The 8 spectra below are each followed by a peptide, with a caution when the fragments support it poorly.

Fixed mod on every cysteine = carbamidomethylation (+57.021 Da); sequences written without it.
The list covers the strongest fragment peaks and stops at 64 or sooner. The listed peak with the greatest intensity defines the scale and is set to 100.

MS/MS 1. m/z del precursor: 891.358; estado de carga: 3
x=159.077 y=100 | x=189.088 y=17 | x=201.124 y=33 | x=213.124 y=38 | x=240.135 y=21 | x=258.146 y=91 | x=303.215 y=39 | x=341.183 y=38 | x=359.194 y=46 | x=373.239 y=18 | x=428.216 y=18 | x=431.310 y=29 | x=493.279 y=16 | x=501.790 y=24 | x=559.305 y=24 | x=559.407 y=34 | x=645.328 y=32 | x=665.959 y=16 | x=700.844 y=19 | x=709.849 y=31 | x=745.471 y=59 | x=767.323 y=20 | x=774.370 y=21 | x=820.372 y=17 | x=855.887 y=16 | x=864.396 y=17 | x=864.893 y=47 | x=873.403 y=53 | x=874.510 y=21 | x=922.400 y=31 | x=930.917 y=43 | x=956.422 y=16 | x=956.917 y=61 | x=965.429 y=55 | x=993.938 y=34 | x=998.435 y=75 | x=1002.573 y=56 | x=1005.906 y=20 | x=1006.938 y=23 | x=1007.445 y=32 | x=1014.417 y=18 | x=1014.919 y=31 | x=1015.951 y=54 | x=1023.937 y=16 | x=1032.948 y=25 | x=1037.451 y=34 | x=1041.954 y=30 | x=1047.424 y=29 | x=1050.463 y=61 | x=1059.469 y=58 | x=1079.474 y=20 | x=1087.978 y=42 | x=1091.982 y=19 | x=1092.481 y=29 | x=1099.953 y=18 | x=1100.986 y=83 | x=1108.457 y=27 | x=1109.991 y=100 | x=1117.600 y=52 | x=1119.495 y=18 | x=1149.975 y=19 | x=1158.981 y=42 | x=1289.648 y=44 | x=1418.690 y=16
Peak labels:
303.215: y2
431.310: y3
559.407: y4
745.471: y6
373.239: y6(2+)
874.510: y7
1002.573: y8
501.790: y8(2+)
1117.600: y9
559.305: y9(2+)
1289.648: y11
645.328: y11(2+)
1418.690: y12
709.849: y12(2+)
774.370: y13(2+)
922.400: y15(2+)
159.077: b2
258.146: b3
359.194: b4
493.279: y8-17(2+)
700.844: y12-18(2+)
873.403: y15-98(2+)
930.917: y16-98(2+)
1014.417: y17-98(2+)
1108.457: y19-98(2+)
1158.981: y20-98(2+)
240.135: b3-18
341.183: b4-18
428.216: b5-18
189.088: int TS
201.124: int VT
1014.919: y17-98(2+) 13C
Assignment: TGVTSTS(ph)DS(ph)EEEGDDQEGEKKRK
Estimated confidence: 90%
Alternative assignments: TGVTS(ph)TSDS(ph)EEEGDDQEGEKKRK, probability 5%

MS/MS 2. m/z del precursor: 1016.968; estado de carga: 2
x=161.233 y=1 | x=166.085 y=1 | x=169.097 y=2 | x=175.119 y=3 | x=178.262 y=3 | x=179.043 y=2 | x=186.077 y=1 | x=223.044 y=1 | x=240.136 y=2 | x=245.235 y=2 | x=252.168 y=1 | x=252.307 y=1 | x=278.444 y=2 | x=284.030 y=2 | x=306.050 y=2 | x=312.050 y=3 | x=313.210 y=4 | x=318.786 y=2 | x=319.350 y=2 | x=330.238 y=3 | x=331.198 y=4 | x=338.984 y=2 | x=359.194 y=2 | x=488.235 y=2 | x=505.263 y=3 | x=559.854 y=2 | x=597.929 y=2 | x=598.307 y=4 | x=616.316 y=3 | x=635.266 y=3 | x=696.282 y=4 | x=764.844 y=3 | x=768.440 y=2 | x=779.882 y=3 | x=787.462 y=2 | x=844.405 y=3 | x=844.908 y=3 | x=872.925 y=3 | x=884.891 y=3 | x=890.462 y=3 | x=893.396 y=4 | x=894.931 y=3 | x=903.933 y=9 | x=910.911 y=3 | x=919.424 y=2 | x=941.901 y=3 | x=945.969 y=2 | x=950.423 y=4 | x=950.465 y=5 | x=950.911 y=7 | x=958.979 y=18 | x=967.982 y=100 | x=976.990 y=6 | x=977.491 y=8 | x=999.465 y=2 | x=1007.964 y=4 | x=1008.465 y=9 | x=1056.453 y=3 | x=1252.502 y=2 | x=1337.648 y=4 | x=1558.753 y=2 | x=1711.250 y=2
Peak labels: no assignments
Assignment: none found

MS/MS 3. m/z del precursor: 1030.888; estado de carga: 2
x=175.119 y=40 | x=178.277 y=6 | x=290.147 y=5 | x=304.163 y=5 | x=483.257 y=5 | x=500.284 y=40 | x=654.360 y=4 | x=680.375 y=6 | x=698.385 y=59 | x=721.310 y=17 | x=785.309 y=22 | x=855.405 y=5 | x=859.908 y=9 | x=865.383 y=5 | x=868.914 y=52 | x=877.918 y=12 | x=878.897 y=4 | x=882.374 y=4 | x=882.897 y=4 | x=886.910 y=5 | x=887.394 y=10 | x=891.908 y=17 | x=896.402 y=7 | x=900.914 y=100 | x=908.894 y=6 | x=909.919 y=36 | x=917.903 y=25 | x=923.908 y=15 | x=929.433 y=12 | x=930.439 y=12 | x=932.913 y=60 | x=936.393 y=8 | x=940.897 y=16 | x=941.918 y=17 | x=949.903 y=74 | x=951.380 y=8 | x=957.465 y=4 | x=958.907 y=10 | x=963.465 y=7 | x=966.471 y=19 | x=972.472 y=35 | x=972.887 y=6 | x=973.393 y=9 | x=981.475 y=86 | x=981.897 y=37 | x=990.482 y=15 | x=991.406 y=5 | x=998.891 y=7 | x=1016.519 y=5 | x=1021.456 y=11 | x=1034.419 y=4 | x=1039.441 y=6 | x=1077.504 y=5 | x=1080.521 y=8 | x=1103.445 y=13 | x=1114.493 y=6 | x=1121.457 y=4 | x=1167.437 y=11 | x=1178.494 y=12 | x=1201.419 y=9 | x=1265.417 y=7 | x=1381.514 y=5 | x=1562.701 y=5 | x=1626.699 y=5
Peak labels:
175.119: y1
290.147: y2
500.284: y4
698.385: y6
865.383: y7
785.309: b6
483.257: y4-17
680.375: y6-18
1178.494: y10-98
721.310: b6-64
951.380: b8-98
1265.417: b10-98
981.897: prec-98(2+)
998.891: prec-64(2+)
Assignment: M(ox)SCFSRPS(ph)M(ox)S(ph)PTPLDR
Estimated confidence: 95%
Alternative assignments: nothing close

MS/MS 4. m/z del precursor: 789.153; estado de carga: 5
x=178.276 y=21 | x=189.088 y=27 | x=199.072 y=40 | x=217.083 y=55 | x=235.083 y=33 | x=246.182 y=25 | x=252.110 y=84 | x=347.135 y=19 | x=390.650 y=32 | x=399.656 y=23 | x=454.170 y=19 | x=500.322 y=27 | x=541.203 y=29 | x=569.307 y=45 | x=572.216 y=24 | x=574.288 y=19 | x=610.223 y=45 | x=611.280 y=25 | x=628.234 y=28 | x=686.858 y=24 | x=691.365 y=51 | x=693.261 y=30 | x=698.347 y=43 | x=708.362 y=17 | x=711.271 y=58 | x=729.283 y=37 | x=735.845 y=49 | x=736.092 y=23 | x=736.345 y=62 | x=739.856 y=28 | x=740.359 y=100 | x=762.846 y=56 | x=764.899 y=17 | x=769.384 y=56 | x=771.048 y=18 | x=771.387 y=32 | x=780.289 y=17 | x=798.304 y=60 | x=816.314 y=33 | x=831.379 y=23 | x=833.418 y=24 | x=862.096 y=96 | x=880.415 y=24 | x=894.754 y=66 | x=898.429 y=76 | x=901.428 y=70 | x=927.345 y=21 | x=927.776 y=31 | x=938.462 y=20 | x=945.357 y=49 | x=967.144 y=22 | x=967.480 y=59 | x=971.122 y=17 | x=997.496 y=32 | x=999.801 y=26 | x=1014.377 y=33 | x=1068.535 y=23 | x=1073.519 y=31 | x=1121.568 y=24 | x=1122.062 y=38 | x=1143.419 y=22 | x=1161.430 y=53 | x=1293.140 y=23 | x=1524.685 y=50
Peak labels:
246.182: y2
569.307: y5
698.347: y6
769.384: y7
898.429: y8
997.496: y9
1068.535: y10
1524.685: y14
762.846: y14(2+)
831.379: y15(2+)
1121.568: y20(2+)
894.754: y24(3+)
927.776: y25(3+)
999.801: y27(3+)
252.110: b2
454.170: b4
541.203: b5
628.234: b6
729.283: b7
816.314: b8
945.357: b9
1161.430: b11
880.415: y8-18
235.083: b2-17
610.223: b6-18
711.271: b7-18
798.304: b8-18
399.656: b8-18(2+)
927.345: b9-18
1014.377: b10-18
1143.419: b11-18
572.216: b11-18(2+)
189.088: int ST
199.072: int SE-18
217.083: int SE
1122.062: y20(2+) 13C
Assignment: NHSDSSTSESEVSSVS(ph)PLKNKHPDEDAVEAEGHEVK
Estimated confidence: 60%
Alternative assignments: NHSDSSTSESEVSS(ph)VSPLKNKHPDEDAVEAEGHEVK, probability 20%; NHSDSSTSESEVS(ph)SVSPLKNKHPDEDAVEAEGHEVK, probability 15%

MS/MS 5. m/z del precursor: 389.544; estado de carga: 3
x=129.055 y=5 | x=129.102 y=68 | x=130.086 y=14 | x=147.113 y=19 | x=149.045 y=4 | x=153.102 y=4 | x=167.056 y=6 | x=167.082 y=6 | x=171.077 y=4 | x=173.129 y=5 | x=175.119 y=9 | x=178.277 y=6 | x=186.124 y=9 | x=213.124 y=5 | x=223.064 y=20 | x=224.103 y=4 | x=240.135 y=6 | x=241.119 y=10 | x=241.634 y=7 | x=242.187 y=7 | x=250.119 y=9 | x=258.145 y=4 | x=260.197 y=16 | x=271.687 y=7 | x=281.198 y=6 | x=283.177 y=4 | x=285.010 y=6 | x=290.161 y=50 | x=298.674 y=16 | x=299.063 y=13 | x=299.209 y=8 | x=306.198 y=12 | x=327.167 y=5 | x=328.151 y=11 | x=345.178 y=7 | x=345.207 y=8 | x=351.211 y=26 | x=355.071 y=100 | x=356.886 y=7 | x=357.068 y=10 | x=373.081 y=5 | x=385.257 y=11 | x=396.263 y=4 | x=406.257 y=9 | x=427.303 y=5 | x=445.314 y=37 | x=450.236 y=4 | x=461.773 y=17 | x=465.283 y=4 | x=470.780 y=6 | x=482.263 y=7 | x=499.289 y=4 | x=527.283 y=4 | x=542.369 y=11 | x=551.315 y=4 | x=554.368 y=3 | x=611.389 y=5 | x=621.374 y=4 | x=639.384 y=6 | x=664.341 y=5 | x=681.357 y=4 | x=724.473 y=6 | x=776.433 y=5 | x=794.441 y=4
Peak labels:
147.113: y1
260.197: y2
445.314: y4
542.369: y5
271.687: y5(2+)
258.145: b2
345.178: b3
129.102: y1-18
130.086: y1-17
242.187: y2-18
427.303: y4-18
611.389: y6-98
306.198: y6-98(2+)
724.473: y7-98
406.257: y8-98(2+)
470.780: y9-98(2+)
240.135: b2-18
241.119: b2-17
327.167: b3-18
328.151: b3-17
527.283: b5-98
681.357: b7-98
461.773: b9-98(2+)
356.886: prec-98(3+)
283.177: int PGK
299.209: int GKL
396.263: int PGKL
Assignment: KESLS(ph)PGKLK
Estimated confidence: 99%
Alternative assignments: nothing close

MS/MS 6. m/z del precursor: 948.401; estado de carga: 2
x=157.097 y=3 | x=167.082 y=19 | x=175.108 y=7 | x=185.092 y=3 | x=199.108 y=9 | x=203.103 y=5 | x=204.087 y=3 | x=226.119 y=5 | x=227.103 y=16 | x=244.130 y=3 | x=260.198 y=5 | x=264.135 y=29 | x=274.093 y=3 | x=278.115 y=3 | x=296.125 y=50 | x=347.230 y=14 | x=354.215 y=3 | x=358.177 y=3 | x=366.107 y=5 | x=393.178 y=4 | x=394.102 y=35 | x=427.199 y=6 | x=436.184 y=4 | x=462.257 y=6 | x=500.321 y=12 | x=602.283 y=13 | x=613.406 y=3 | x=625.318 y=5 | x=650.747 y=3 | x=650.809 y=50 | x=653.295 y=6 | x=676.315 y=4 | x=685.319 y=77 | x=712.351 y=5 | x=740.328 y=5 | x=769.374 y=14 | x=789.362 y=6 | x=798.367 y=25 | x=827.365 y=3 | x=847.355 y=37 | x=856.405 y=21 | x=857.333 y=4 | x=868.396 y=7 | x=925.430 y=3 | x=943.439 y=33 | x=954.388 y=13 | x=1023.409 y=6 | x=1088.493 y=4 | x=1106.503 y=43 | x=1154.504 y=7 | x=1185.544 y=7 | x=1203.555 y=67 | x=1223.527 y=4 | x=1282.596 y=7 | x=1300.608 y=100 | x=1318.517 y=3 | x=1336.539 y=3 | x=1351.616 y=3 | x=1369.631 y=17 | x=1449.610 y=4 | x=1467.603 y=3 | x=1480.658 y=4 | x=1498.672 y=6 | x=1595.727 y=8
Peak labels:
260.198: y2
347.230: y3
462.257: y4
625.318: y5
712.351: y6
769.374: y7
856.405: y8
943.439: y9
1106.503: y10
1203.555: y11
602.283: y11(2+)
1300.608: y12
650.809: y12(2+)
1467.603: y13
847.355: y15(2+)
203.103: b2
925.430: y9-18
1088.493: y10-18
1185.544: y11-18
1282.596: y12-18
1369.631: y13-98
1449.610: y13-18
685.319: y13-98(2+)
1498.672: y14-98
1595.727: y15-98
798.367: y15-98(2+)
185.092: b2-18
175.108: a2
199.108: int TP
227.103: int PE
358.177: int PPY
394.102: int PES(ph)
Assignment: TTPES(ph)PPYSSGSYDSIK
Estimated confidence: 99%
Alternative assignments: nothing close

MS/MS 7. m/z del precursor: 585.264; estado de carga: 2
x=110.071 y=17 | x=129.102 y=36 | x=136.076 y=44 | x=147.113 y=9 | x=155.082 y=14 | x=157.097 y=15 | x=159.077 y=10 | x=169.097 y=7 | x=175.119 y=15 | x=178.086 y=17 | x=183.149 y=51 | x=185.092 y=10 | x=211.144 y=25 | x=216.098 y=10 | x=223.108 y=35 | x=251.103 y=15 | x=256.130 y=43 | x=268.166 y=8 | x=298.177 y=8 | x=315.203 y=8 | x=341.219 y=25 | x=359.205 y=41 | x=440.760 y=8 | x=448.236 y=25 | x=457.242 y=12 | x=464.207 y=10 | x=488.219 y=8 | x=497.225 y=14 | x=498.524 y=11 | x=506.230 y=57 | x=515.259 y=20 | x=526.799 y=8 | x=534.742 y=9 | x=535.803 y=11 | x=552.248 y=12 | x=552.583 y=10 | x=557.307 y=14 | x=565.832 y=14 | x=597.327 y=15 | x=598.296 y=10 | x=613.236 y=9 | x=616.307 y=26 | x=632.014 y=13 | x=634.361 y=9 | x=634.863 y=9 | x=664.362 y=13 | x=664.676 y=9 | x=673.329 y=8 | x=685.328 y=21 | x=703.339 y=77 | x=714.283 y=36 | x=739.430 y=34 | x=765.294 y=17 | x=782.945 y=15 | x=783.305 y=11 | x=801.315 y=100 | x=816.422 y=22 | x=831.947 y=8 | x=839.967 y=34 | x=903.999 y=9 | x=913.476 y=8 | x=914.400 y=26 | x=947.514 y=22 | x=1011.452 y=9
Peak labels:
175.119: y1
359.205: y3
613.236: y5
714.283: y6
801.315: y7
914.400: y8
1011.452: y9
506.230: y9(2+)
534.742: y10(2+)
159.077: b2
256.130: b3
515.259: y5-98
616.307: y6-98
703.339: y7-98
783.305: y7-18
816.422: y8-98
913.476: y9-98
457.242: y9-98(2+)
497.225: y9-18(2+)
155.082: int GP
157.097: int PS-28
183.149: int PL-28
185.092: int PS
211.144: int PL
268.166: int GPL
298.177: int PLS
Assignment: TGPLSTSS(ph)PSR
Estimated confidence: 85%
Alternative assignments: TGPLSTS(ph)SPSR, probability 15%

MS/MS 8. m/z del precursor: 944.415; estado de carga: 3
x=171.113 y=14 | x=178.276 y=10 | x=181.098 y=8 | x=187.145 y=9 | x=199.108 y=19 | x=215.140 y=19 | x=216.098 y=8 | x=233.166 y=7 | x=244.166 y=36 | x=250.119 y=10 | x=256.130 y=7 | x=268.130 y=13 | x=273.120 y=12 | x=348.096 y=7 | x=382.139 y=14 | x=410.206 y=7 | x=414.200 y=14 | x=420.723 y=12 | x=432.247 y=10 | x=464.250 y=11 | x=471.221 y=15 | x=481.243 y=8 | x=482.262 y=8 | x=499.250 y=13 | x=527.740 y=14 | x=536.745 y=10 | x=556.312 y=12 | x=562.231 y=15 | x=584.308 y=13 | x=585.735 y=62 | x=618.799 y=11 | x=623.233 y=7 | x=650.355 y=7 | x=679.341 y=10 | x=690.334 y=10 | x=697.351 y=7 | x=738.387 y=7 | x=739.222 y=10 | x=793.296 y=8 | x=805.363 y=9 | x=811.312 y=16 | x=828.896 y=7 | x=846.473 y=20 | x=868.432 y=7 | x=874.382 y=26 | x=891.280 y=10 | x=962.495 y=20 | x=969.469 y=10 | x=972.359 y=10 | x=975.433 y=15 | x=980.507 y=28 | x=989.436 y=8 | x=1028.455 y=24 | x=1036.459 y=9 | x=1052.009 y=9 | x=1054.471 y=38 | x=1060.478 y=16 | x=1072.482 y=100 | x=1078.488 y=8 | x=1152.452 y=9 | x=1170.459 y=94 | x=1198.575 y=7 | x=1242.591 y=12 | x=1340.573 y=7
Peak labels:
244.166: y2
432.247: y4
690.334: y6
805.363: y7
972.359: y8
1170.459: y10
585.735: y10(2+)
1340.573: y12
215.140: b2
382.139: b3
1078.488: b11
874.382: y8-98
975.433: y9-98
1072.482: y10-98
1152.452: y10-18
536.745: y10-98(2+)
1242.591: y12-98
482.262: b5-98
562.231: b5-18
650.355: b7-98
989.436: b10-18
980.507: b11-98
1060.478: b11-18
187.145: a2
171.113: int GI
181.098: int PT-18
199.108: int PT
216.098: int SQ
256.130: int PAS
273.120: int SQG
414.200: int PTSQ
471.221: int PTSQG
499.250: int PASATA
584.308: int PTSQGI
739.222: int PTS(ph)DEE
Assignment: TLS(ph)PTPASATAPTSQGIPTS(ph)DEESTPK
Estimated confidence: 90%
Alternative assignments: nothing close

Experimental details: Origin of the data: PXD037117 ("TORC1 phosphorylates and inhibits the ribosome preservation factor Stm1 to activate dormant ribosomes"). Species listed for the study: Saccharomyces cerevisiae and Homo sapiens. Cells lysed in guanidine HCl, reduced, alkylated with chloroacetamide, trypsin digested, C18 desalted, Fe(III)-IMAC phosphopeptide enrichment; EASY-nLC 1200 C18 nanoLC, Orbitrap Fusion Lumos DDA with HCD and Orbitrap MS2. The instrument was Orbitrap Fusion Lumos.